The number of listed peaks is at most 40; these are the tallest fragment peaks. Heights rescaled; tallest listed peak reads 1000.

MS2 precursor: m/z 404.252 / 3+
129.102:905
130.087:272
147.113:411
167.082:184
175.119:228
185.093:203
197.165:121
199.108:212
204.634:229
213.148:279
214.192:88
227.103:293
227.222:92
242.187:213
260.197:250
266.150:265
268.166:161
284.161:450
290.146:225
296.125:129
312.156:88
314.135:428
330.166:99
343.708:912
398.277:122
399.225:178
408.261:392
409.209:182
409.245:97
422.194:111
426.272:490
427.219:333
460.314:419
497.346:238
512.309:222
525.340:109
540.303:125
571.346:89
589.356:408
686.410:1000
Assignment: KIPSVPESLLK, probability 99%
PTMs: none
Intensity explained: 84%
Cleavages seen: 7 of 10
Residues the ladder does not order: K1-I2, P3-S4, S8-L9
Fragment ions: y1-H2O (129.102), y1-NH3 (130.087), y1 (147.113), internal-PS-H2O (167.082), internal-PS (185.093), internal-PE-CO (199.108), b4-H2O 2+ (204.634), a2 (214.192), internal-PE (227.103), b2 (242.187), y2 (260.197), internal-PSV-H2O (266.150), internal-PSV (284.161), internal-PES-H2O (296.125), internal-ESL-H2O (312.156), internal-PES (314.135), internal-ESL (330.166), y6 2+ (343.708), a4 (398.277), b4-H2O (408.261), b4-NH3 (409.245), b4 (426.272), internal-PESL (427.219), y4 (460.314), a5 (497.346), b5 (525.340), internal-PESLL (540.303), y5-H2O (571.346), y5 (589.356), y6 (686.410)

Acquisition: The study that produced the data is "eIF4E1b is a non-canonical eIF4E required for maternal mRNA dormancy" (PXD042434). Material from Danio rerio was analysed. The peptides come from proteins digested with trypsin. Fragmentation: HCD.